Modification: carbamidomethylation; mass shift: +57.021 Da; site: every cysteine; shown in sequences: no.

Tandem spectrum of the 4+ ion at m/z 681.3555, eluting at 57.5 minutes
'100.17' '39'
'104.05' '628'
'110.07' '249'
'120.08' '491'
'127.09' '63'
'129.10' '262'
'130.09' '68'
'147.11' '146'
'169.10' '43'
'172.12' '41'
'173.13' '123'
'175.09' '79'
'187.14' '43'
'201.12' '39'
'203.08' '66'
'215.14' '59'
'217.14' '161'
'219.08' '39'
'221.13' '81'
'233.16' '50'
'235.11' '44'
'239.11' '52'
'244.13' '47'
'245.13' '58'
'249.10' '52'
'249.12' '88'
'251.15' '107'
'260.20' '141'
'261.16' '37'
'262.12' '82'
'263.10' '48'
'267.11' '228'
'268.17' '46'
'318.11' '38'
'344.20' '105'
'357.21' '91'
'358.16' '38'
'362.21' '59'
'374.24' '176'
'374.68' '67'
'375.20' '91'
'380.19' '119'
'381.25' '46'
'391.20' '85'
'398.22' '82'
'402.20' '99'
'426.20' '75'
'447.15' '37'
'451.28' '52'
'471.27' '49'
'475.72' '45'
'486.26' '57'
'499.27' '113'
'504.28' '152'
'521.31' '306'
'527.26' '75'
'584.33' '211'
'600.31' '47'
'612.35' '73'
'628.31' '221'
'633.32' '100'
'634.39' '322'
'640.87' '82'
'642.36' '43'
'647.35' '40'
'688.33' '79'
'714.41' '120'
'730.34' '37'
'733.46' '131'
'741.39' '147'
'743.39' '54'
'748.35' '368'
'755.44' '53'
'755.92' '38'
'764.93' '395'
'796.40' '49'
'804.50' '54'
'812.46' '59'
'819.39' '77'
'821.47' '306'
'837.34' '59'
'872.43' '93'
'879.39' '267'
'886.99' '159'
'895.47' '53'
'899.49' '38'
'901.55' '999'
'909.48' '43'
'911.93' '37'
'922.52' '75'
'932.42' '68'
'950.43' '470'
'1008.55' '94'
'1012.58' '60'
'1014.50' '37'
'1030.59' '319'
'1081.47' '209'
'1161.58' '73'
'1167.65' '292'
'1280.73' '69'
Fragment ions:
147.11 y1 +K
260.20 y2 +L
374.24 y3 +N
521.31 y4 +F
261.16 y4^2
634.39 y5 +L
733.46 y6 +V
804.50 y7 +A
901.55 y8 +P
451.28 y8^2
1030.59 y9 +E
1167.65 y10 +H
584.33 y10^2
1280.73 y11 +L
640.87 y11^2
714.41 y12^2 +F
764.93 y13^2 +T
821.47 y14^2 +L
886.99 y15^2 +M
922.52 y16^2 +A
263.10 b2 +FD
391.20 b3 +K
504.28 b4 +I
633.32 b5 +E
748.35 b6 +D
374.68 b6^2
879.39 b7 +M
950.43 b8 +A
475.72 b8^2
1081.47 b9 +M
129.10 y1-H2O
130.09 y1-NH3
357.21 y3-NH3
1012.58 y9-H2O
755.92 y13-H2O^2
812.46 y14-H2O^2
244.13 b4-NH3^2
730.34 b6-H2O
932.42 b8-H2O
235.11 a2
169.10 internal-PA
175.09 internal-MA-CO
187.14 internal-LT-CO
203.08 internal-MA
215.14 internal-LT
217.14 internal-ML-CO
221.13 internal-TF-CO
239.11 internal-HE-CO
245.13 internal-ML
249.10 internal-HE-H2O
249.12 internal-TF
251.15 internal-LH
262.12 internal-FN
267.11 internal-HE
268.17 internal-PAV
318.11 internal-DMA
344.20 internal-LTF-H2O
358.16 internal-IED
362.21 internal-LTF
375.20 internal-LFN
380.19 internal-LHE
381.25 internal-PAVL
398.22 internal-FLH
447.15 internal-EDMA
499.27 internal-TFLH
527.26 internal-FLHE
642.36 internal-PAVLFN
104.05 M immonium
110.07 H immonium
120.08 F immonium
Peptide candidates:
- FDKIEDMAMLTFLHEPAVLFNLK (0.99)
Elemental formula: C127H196N28O34S2 | Precursor error: +0.7 ppm | Matched intensity: 84% | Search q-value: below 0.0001 | Source protein: Myosin-6 (MYH6, P13533) | Taxon: Homo sapiens

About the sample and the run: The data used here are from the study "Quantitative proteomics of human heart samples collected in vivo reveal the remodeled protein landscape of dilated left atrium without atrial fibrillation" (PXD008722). organism=Homo sapiens. Sample conditions: material: right atrium biopsy; clinical group: mitral valve regurgitation; fraction: 5. Digestion: trypsin. Recorded with HCD fragmentation (instrument: Q Exactive).